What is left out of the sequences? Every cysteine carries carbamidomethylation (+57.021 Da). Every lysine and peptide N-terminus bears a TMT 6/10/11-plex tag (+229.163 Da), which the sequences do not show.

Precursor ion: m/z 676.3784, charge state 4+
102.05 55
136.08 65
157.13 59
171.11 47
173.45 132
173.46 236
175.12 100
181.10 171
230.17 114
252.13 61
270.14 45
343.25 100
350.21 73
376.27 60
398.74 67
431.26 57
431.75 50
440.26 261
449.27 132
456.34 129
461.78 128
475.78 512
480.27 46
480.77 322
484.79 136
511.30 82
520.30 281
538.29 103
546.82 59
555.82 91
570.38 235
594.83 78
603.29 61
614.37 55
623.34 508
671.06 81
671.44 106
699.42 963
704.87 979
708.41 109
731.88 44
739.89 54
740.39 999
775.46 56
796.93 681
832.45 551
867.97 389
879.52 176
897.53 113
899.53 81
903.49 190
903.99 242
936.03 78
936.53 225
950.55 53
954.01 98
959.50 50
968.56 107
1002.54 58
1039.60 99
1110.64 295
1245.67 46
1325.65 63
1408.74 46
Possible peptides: {"IINEPTAAAIAYGLDKGGQGER": "high, 99%"}
Modifications: only the fixed ones; Chemical formula: C113[13C]8H198N30[15N]2O37; Explained intensity: 71%; Protein: Heat shock 70 kDa protein 1-like (HSPA1L, P34931)
Fragment assignments: 102.05 (immonium E); 136.08 (immonium Y); 171.11 (int. GL); 175.12 (y1); 181.10 (y3 2+); 230.17 (whole tag); 252.13 (int. PTA-H2O); 270.14 (int. PTA); 343.25 (b1); 456.34 (b2); 480.77 (y7 2+); 538.29 (y8 2+); 570.38 (b3); 594.83 (y9 2+); 603.29 (y6); 623.34 (y10 2+); 699.42 (b4); 704.87 (y11 2+); 731.88 (y12-NH3 2+); 740.39 (y12 2+); 796.93 (y13 2+); 832.45 (y14 2+); 867.97 (y15 2+); 879.52 (b6-H2O); 897.53 (b6); 903.49 (y16 2+); 903.99 (y16 2+ iso1); 950.55 (b7-H2O); 954.01 (y17 2+); 968.56 (b7); 1002.54 (y18 2+); 1039.60 (b8); 1110.64 (b9); 1245.67 (y10); 1408.74 (y11)

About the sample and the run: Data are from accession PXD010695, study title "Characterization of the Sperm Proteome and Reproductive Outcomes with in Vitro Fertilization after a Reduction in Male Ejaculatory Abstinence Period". The material is from Homo sapiens. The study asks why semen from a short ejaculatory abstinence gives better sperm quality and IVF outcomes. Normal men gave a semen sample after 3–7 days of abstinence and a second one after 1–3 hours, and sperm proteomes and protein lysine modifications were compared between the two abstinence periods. Sample conditions: material: sperm from semen; clinical group: normal. Digestion of the proteins employed trypsin. The measurements used Orbitrap Fusion as the mass spectrometer and HCD for fragmentation.